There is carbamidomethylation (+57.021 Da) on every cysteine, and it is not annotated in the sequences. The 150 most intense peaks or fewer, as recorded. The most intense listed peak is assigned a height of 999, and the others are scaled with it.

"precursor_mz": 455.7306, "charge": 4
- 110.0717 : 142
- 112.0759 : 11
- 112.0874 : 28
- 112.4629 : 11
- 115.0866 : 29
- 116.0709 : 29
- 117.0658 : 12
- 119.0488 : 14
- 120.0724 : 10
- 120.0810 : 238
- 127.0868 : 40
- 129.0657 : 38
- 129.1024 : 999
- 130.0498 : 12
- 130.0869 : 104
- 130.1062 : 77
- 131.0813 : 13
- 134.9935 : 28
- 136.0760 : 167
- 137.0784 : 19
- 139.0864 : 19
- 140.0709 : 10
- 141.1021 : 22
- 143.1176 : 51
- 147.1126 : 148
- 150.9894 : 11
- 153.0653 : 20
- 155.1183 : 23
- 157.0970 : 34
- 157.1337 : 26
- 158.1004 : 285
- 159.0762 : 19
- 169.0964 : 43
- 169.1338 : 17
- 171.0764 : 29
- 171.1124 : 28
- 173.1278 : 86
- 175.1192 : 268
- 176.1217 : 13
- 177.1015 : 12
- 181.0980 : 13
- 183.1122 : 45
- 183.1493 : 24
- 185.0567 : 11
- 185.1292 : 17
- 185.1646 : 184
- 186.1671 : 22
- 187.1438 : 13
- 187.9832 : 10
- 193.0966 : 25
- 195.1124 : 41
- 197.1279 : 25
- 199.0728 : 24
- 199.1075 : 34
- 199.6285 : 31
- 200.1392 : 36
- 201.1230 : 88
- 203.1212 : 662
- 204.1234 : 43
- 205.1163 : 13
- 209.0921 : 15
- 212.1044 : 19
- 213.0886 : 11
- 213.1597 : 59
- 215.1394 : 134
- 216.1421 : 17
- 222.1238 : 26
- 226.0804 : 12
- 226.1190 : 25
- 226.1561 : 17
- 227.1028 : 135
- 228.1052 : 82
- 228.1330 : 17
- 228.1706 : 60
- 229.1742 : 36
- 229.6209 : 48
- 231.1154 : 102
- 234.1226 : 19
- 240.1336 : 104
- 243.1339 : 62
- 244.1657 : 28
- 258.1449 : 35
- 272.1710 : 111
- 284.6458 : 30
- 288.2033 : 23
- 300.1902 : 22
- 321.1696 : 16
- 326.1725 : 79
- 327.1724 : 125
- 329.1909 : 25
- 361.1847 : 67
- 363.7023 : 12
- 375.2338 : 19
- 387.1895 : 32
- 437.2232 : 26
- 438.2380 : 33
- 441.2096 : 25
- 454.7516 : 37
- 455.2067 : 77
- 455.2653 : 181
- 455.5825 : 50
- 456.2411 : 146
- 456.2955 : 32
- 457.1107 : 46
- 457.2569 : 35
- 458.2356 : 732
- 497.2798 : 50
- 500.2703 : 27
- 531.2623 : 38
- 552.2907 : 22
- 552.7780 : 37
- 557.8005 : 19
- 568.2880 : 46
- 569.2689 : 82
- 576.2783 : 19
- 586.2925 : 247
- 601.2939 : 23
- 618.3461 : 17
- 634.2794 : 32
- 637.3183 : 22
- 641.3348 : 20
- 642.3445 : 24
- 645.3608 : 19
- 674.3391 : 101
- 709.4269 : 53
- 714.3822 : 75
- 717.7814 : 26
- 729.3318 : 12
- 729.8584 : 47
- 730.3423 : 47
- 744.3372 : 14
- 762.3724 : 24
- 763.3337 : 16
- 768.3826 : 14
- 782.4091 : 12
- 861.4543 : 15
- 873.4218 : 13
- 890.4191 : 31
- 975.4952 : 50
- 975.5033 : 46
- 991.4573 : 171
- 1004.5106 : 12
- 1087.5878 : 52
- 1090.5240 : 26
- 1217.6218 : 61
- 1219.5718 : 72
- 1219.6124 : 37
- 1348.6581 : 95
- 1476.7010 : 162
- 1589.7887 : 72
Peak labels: 175.1192 is y(1) | 361.1847 is y(3) | 181.0980 is y(3)(2+) | 458.2356 is y(4) | 229.6209 is y(4)(2+) | 586.2925 is y(5) | 714.3822 is y(6) | 861.4543 is y(7) | 975.5033 is y(8) | 1090.5240 is y(9) | 1219.5718 is y(10) | 674.3391 is y(11)(2+) | 1476.7010 is y(12) | 1589.7887 is y(13) | 231.1154 is b(2) | 441.2096 is y(4)-NH3 | 568.2880 is y(5)-H2O | 569.2689 is y(5)-NH3 | 284.6458 is y(5)-H2O(2+) | 729.8584 is y(12)-H2O(2+) | 730.3423 is y(12)-NH3(2+) | 203.1212 is a(2) | 387.1895 is EKE internal | 500.2703 is IEKE internal | 112.0874 is immonium R-NH3 | 120.0810 is immonium F | 176.1217 is y(1) M+1 | 204.1234 is a(2) M+1
Possible sequences:
* MVIEKEN[Deamidated]NFKQPGER, highly likely
* MVIEKENN[Deamidated]FKQPGER, less likely
Same sequence; the site is what is uncertain.
Formula: C78H126N22O26S
Intensity explained: 35%
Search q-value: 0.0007
Taxon: Brachypodium distachyon
Measured neutral mass: 1818.893 Da
Residues the ladder does not order: M1-V2, G13-E14

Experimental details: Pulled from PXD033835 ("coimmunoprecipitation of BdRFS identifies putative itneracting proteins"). Species sampled: Brachypodium distachyon. Experimental condition: material: leaf; health: healthy; extract: co-immunoprecipitation eluate, in-gel trypsin digest. The protease used was trypsin. The peptides were measured on Q Exactive HF. The peak lists were processed by MaxQuant, which moves fragments of known charge to their 1+ m/z.